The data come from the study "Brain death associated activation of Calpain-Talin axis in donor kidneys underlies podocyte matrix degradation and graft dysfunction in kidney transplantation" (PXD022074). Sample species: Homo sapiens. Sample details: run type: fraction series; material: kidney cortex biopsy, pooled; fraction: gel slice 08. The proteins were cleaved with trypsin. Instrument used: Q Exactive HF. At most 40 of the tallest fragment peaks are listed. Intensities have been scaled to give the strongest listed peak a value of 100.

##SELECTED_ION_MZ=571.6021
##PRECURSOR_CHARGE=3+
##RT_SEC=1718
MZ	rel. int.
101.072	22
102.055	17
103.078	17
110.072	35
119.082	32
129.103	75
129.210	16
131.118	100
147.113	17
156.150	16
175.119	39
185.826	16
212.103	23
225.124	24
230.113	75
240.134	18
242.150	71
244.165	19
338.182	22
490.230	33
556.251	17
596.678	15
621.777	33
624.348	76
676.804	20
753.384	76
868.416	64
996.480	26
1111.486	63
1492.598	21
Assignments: {"175.119": "y1", "338.182": "y2", "624.348": "y5", "753.384": "y6", "868.416": "y7", "996.480": "y8", "1111.486": "y9", "556.251": "y9(2+)", "621.777": "y10(2+)", "242.150": "b2", "490.230": "y8-NH3(2+)", "676.804": "y11-H2O(2+)", "225.124": "b2-NH3", "212.103": "int(QT-H2O)", "230.113": "int(QT)", "101.072": "immonium Q", "102.055": "immonium E"}
Top candidate: LQTQMDQDEGTKYR, probability 99%
Formula: C70H113N21O27S | Monoisotopic mass: 1711.7835 Da | Matched intensity: 64% | Protein: Conserved oligomeric Golgi complex subunit 3 (COG3, Q96JB2) | Position in protein: 115-128 | Protein's organism: Homo sapiens | Observed mass: 1711.784 Da